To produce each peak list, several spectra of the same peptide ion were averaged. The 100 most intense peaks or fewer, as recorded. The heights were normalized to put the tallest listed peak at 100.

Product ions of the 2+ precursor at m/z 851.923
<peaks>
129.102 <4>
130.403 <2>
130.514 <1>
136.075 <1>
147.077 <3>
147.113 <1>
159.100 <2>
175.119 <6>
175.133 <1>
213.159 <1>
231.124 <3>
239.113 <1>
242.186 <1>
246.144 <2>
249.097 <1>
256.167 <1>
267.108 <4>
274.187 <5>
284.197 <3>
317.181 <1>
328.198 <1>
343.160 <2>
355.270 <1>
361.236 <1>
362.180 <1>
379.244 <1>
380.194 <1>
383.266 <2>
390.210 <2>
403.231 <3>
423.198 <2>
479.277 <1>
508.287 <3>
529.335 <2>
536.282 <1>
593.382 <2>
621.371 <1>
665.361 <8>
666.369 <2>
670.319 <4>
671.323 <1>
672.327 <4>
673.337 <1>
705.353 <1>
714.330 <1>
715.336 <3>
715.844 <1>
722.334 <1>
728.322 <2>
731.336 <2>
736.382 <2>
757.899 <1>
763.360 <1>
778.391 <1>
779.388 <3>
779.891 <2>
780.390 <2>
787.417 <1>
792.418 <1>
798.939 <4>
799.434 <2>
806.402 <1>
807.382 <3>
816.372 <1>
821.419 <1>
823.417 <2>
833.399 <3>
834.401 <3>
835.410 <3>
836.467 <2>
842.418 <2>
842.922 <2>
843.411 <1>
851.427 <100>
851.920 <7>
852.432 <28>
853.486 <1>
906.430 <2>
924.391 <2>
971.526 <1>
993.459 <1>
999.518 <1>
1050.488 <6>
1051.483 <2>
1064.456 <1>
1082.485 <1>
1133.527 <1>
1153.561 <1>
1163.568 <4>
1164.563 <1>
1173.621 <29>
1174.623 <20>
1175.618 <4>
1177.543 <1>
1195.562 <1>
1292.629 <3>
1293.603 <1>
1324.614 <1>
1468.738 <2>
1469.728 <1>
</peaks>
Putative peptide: IK(diox)HEIGSAYPGDEVR
Posterior probability: 0.99
Protein match: Cell shape-determining protein MreB (mreB, P0A9X4); Position in protein: 218-232; Residues whose order the peaks leave open: I1-H3, A8-Y9, P10-D12
Peaks accounted for: precursor(2+) = 851.920; y10 = 1050.488; y1 = 175.119; y11 = 1163.568; y6 = 672.327; y3 = 403.231; b13(2+) = 715.336; y12 = 1292.629; b7-18 = 779.388; y8 = 906.430; b7-18 isotope = 780.390; y10 isotope = 1051.483; b7-18(2+) = 390.210; b13(2+) isotope = 715.844; y9 = 993.459; y11 isotope = 1164.563; internal HEI = 380.194; b2-18 = 256.167; Y immonium = 136.075; y6 isotope = 673.337; internal HEI-18 = 362.180; precursor-17(2+) = 843.411

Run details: Sample: Escherichia coli. The spectra were recorded with HCD fragmentation.